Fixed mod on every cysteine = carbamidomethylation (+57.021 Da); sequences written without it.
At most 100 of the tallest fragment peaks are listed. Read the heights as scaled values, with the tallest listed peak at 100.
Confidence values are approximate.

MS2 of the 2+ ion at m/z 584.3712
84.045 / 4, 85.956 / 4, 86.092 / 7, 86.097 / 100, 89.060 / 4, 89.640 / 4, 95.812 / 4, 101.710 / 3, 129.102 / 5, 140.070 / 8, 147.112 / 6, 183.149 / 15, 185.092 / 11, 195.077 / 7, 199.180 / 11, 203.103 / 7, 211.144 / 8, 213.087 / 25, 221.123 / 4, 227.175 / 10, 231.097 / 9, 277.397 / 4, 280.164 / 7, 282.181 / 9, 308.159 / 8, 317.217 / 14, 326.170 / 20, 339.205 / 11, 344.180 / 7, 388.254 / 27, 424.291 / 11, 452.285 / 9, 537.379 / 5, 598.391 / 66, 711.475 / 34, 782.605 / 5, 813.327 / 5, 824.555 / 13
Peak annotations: y_1 147.112; y_3 317.217; y_4 388.254; y_6 598.391; y_7 711.475; y_8 824.555; b_2 231.097; b_3 344.180; y_1-H2O 129.102; b_2-H2O 213.087; b_3-H2O 326.170; a_2 203.103; int. LP-CO 183.149; int. LL-CO 199.180; int. LP 211.144; int. LL 227.175; int. PIA 282.181; int. PIAG 339.205; int. PIAGL 452.285; Imm-E-H2O 84.045; Imm-L/I 86.097
Interpretation: ETLLLPIAGLK
Confidence: 99%
Theoretical neutral mass: 1166.7275 Da | Precursor error: +0.3 ppm | Matched intensity: 80% | Order not fixed by the main ion series: E1-T2, P6-I7, G9-L10

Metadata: Proteins were subjected to digestion with trypsin. MS instrument: Q Exactive | fragmentation: HCD.